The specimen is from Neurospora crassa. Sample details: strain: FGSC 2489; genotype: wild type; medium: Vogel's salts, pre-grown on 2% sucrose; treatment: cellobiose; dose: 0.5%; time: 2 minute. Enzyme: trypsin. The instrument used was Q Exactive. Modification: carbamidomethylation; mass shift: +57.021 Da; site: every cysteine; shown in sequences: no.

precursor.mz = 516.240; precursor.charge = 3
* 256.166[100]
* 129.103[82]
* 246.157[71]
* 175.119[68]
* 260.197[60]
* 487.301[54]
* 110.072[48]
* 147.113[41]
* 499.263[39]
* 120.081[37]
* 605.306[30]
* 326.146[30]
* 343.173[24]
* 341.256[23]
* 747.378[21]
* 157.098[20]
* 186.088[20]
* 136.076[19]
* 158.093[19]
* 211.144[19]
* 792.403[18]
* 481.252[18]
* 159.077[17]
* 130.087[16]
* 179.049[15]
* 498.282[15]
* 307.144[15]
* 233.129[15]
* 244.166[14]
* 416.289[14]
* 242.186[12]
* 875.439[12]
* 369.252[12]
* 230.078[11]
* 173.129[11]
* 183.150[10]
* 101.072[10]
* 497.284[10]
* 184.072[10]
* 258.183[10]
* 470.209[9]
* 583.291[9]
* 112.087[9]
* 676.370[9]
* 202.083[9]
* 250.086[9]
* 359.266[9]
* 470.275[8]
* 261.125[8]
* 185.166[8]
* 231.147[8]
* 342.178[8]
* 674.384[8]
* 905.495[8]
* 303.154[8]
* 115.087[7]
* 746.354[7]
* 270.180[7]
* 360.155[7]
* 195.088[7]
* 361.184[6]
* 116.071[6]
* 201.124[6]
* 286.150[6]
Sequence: NDFTGHQAAPFDAR
Conf.: 99%
Matched intensity: 31%
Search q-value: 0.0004
Protein match: pH-response transcription factor pacc-1 (pacc-1, Q7RVQ8)
Protein positions: 271-284
Taxon: Neurospora crassa
Neutral mass: 1545.698 Da
Order not shown by the fragments: N1-D2, F3-H6, P10-F11
Marked peaks: Q immonium 101.072, H immonium 110.072, R-NH3 immonium 112.087, F immonium 120.081, y1-NH3+ 158.093, y1+ 175.119, a2+ 202.083, b2+ 230.078, y2+ 246.157, y5++ 303.154, y3-H2O+ 343.173, internal-PFD 360.155, y3+ 361.184, y5+ 605.306, y7+ 747.378, y8+ 875.439